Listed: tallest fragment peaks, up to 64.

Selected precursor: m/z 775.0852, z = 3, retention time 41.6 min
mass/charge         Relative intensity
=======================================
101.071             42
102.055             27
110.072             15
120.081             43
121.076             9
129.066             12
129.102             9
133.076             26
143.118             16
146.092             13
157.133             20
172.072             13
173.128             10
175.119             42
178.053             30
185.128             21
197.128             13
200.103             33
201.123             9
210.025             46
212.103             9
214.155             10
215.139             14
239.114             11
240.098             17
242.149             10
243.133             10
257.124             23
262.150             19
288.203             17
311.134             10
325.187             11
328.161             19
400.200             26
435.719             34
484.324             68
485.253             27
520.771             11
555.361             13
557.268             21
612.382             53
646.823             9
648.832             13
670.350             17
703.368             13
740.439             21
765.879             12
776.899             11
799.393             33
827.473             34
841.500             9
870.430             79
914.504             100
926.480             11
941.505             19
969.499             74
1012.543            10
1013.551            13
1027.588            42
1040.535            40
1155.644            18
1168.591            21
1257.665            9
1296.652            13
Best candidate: (cam)-RVEDIEAVAQQISSQGAPVLR
Posterior probability: 40%
Next best: RVE(cam)DIEAVAQQISSQGAPVLR - 15%; RVED(cam)IEAVAQQISSQGAPVLR - 10%
The fragments leave the site open.
Observed mass: 2322.234 Da
What each peak is for the leading candidate:
101.071	imm. Q
102.055	imm. E
129.066	int(GA)
173.128	int(IS-CO)
175.119	y1
197.128	int(PV)
200.103	int(AQ)
201.123	int(IS)
214.155	int(QI-CO)
215.139	int(IE-CO)
242.149	int(QI)
243.133	int(IE)
257.124	int(QQ)
288.203	y2
325.187	int(GAPV)
328.161	int(AQQ)
400.200	b6^2
435.719	b7^2
484.324	y4
485.253	b8^2
520.771	b9^2
555.361	y5
557.268	b4
612.382	y6
648.832	b11^2
670.350	b5
740.439	y7
799.393	b6
827.473	y8
870.430	b7
914.504	y9
941.505	y18^2
969.499	b8
1012.543	a9
1027.588	y10
1040.535	b9
1155.644	y11
1168.591	b10
1296.652	b11

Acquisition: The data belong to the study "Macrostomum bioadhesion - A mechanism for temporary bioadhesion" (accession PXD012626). The sample was taken from Macrostomum lignano. Sample conditions: strain: DV1; material: adhesive footprints. Digestion was done with trypsin. MS2 spectra: HCD, acquired on Q Exactive.